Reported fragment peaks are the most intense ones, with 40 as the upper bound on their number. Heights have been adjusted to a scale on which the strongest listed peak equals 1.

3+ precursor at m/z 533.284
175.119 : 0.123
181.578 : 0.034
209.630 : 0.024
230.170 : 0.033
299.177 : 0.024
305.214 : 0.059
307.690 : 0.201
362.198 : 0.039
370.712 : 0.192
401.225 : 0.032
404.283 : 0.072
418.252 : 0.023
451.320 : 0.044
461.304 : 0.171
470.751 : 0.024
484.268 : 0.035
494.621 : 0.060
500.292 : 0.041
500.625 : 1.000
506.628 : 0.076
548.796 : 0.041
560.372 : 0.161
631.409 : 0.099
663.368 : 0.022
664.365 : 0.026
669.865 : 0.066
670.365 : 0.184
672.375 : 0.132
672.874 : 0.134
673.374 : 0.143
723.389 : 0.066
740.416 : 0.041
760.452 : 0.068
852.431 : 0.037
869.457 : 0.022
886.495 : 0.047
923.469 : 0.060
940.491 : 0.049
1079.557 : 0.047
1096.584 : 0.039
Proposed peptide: (+304.21)-VGVAEGS(+79.97)PVSRR (very strong)
Monoisotopic mass: 1596.8310 Da; Organism: Mus musculus; Measured neutral mass: 1596.830 Da; Residues the ladder does not order: G6-S7, P8-V9, S10-R11
What each peak is: 175.119 -> y1 | 418.252 -> y3 | 209.630 -> y3^2 | 307.690 -> y5^2 | 404.283 -> b1 | 461.304 -> b2 | 560.372 -> b3 | 631.409 -> b4 | 760.452 -> b5 | 401.225 -> y3-NH3 | 500.292 -> y4-NH3 | 299.177 -> y5-NH3^2 | 740.416 -> y7-H3PO4 | 370.712 -> y7-H3PO4^2 | 869.457 -> y8-H3PO4 | 940.491 -> y9-H3PO4 | 470.751 -> y9-H3PO4^2 | 1096.584 -> y11-H3PO4 | 548.796 -> y11-H3PO4^2 | 886.495 -> b7-H3PO4 | 500.625 -> precursor-H3PO4^3 | 305.214 -> whole tag

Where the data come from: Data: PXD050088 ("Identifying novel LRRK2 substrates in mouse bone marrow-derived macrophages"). Sample species: Mus musculus. The sample: material: bone marrow-derived macrophages. Digest: trypsin. Precursors were fragmented using HCD; instrument: Orbitrap Eclipse.